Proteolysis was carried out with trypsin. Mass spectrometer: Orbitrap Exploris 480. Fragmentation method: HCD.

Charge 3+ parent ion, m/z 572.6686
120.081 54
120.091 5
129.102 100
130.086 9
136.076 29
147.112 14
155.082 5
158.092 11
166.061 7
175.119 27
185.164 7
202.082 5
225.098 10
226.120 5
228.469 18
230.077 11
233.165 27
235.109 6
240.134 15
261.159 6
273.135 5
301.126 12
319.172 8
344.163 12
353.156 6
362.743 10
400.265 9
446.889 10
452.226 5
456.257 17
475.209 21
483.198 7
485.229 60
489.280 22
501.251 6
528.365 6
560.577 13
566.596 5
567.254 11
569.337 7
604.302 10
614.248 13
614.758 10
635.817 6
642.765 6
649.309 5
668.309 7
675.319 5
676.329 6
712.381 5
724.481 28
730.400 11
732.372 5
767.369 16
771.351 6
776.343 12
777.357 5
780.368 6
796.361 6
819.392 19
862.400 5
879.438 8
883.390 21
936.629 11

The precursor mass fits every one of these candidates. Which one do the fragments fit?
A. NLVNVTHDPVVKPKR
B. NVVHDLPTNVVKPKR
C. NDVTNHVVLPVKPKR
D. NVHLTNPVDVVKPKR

C, NDVTNHVVLPVKPKR. The matched b and y ions number 3 for A, 3 for B, 9 for C and 3 for D.

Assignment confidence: very high
Fragment matches: y1-NH3 = 158.092, y1 = 175.119, a2 = 202.082, b2 = 230.077, y6^2 = 362.743, y3 = 400.265, y4 = 528.365, y6 = 724.481, b7 = 780.368, b8-NH3 = 862.400, b8 = 879.438, y8 = 936.629